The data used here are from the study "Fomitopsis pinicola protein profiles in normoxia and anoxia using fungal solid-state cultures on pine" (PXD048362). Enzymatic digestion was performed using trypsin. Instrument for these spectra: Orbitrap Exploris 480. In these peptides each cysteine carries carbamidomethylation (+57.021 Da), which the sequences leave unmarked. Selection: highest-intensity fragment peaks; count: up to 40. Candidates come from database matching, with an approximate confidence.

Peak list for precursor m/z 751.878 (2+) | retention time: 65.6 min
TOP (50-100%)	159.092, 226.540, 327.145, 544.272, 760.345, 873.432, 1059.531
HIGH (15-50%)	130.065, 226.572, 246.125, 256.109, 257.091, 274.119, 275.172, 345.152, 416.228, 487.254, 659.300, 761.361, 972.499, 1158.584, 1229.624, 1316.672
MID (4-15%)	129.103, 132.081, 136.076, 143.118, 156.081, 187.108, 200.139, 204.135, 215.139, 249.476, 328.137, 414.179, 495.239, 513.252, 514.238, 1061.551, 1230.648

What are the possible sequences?
WSAVSVITDGPDAGK, high

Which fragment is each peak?
129.103,y_1-18
159.092,imm. W
187.108,y_2-17
204.135,y_2
215.139,int(IT)
246.125,a_2
256.109,b_2-18
274.119,b_2
275.172,y_3
327.145,b_3-18
345.152,b_3
487.254,y_5
513.252,b_5-18
544.272,y_6
659.300,y_7
760.345,y_8
873.432,y_9
972.499,y_10
1059.531,y_11
1229.624,y_13
1316.672,y_14

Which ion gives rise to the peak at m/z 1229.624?
What appears at m/z 1229.624 is y_13, namely the last 13 residues (AVSVITDGPDAGK), charge 1+.